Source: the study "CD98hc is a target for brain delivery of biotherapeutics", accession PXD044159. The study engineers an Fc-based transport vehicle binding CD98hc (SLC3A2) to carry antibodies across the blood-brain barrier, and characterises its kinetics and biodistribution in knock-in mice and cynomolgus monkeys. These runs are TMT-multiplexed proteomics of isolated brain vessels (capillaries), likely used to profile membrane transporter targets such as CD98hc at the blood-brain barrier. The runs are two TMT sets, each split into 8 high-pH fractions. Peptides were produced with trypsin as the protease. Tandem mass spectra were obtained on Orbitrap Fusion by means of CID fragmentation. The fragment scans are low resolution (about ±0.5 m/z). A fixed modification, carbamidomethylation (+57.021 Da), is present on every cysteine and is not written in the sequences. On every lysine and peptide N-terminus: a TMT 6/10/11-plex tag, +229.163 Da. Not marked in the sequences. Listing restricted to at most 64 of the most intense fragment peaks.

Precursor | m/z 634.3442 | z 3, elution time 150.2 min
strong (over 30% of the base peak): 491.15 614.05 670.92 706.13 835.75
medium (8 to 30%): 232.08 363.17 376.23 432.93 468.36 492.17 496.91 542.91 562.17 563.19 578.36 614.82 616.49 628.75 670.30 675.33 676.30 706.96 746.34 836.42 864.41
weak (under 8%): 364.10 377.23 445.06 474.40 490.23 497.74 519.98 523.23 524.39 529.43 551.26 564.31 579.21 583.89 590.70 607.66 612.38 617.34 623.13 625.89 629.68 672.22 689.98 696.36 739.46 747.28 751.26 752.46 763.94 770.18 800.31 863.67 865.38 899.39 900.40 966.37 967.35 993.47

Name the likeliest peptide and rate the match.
{"SYTVAIAGYALAQMGR": "secure"}

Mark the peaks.
232.08: y2 | 363.17: y3 | 364.10: y3 13C | 376.23: b5++ | 432.93: b6++ | 468.36: b7++ | 491.15: y4 | 492.17: y4 13C | 496.91: b8++ | 562.17: y5 | 563.19: y5 13C | 578.36: b9++ | 614.05: b10++ | 670.30: b11++ | 675.33: y6 | 676.30: y6 13C | 706.13: b12++ | 746.34: y7 | 751.26: b5 | 835.75: b14++ | 836.42: a6 | 864.41: b6 | 865.38: b6 13C | 966.37: y9